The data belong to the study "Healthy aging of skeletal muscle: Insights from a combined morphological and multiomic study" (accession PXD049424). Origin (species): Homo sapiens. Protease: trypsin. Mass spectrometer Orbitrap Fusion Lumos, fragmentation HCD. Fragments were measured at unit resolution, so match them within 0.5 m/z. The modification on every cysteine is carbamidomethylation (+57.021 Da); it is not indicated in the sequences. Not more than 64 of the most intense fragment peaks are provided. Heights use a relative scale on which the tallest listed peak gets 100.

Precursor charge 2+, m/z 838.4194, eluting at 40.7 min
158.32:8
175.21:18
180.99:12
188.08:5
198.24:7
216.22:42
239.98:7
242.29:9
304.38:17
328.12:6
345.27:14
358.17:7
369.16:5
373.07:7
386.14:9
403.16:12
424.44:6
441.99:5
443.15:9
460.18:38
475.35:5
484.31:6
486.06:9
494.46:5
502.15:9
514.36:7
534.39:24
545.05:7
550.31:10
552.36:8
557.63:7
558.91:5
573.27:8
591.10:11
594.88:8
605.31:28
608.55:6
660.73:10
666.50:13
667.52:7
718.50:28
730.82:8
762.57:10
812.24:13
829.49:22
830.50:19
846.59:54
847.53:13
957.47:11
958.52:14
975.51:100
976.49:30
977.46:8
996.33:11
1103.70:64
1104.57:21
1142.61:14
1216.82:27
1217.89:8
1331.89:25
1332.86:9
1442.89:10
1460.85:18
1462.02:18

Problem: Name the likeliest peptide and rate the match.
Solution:
* SQEDLKEQLAMVER (0.99)

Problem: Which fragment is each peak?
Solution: 175.21 = y(1); 304.38 = y(2); 534.39 = y(4); 605.31 = y(5); 718.50 = y(6); 846.59 = y(7); 975.51 = y(8); 1103.70 = y(9); 552.36 = y(9)(2+); 1216.82 = y(10); 1331.89 = y(11); 666.50 = y(11)(2+); 1460.85 = y(12); 216.22 = b(2); 345.27 = b(3); 460.18 = b(4); 573.27 = b(5); 958.52 = b(8); 1142.61 = b(10); 158.32 = y(1)-NH3; 1442.89 = y(12)-H2O; 198.24 = b(2)-H2O; 328.12 = b(3)-NH3; 443.15 = b(4)-NH3; 188.08 = a(2); 847.53 = y(7)+i; 976.49 = y(8)+i; 1104.57 = y(9)+i; 1217.89 = y(10)+i; 1332.86 = y(11)+i; 1462.02 = y(12)+i